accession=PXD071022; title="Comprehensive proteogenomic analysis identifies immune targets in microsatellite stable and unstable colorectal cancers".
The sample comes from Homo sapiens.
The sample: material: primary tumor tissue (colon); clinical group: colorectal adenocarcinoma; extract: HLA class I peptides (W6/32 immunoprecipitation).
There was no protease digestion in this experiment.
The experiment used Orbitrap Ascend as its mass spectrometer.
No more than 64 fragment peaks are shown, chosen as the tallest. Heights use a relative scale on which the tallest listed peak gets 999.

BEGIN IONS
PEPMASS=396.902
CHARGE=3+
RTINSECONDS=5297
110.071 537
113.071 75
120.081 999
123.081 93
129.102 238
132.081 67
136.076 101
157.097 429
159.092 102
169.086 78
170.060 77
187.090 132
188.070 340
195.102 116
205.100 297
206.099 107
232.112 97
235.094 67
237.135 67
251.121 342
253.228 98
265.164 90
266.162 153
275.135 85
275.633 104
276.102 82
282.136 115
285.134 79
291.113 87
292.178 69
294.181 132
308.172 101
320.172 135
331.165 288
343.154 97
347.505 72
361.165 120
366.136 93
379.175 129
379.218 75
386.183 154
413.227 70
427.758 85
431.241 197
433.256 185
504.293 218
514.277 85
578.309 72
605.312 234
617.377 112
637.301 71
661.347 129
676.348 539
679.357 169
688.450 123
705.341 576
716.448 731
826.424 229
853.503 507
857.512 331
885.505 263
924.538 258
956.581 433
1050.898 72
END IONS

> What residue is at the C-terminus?
Phenylalanine (F)

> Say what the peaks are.
320.172 = b2 +RY, 433.256 = b3 +L, 504.293 = b4 +A, 617.377 = b5 +I, 716.448 = b6 +V, 853.503 = b7 +H, 924.538 = b8 +A, 292.178 = a2, 688.450 = a6, 308.172 = int(VHA), 110.071 = H immonium, 120.081 = F immonium, 136.076 = Y immonium

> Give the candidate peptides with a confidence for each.
RYLAIVHAVF [near certain, 99%]

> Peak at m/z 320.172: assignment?
mz=320.172; ion=b2; description=the first 2 residues (RY), charge 1+